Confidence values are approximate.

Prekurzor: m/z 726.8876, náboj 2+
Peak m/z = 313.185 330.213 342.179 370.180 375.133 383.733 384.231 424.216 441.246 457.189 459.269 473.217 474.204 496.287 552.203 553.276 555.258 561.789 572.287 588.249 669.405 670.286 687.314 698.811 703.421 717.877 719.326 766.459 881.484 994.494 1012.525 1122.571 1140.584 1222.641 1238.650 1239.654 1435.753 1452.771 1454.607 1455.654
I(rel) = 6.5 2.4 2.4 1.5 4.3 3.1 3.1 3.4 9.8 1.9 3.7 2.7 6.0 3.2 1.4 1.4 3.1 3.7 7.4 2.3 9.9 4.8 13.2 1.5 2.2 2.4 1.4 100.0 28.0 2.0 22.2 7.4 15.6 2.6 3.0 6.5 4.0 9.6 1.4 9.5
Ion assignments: [(459.27, "y4+"), (669.41, "y6+"), (766.46, "y7+"), (383.73, "y7++"), (881.48, "y8+"), (1012.53, "y9+"), (1140.58, "y10+"), (1239.65, "y11+"), (313.19, "b3+"), (441.25, "b4+"), (572.29, "b5+"), (687.31, "b6+"), (1122.57, "y10-H2O+"), (561.79, "y10-H2O++"), (424.22, "b4-NH3+"), (555.26, "b5-NH3+"), (670.29, "b6-NH3+"), (717.88, "p-H2O++"), (1452.77, "p+"), (342.18, "internal NVQ"), (375.13, "internal QMD"), (473.22, "internal NVQM"), (474.20, "internal VQMD")]
Peptide: VNVQMDPPLANVR
Probability correct: 99%
PTMs: none; Precursor error: +3.6 ppm

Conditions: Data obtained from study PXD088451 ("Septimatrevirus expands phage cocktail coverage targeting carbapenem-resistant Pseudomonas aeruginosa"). Peptides were generated by digestion with trypsin. These spectra were measured on timsTOF HT.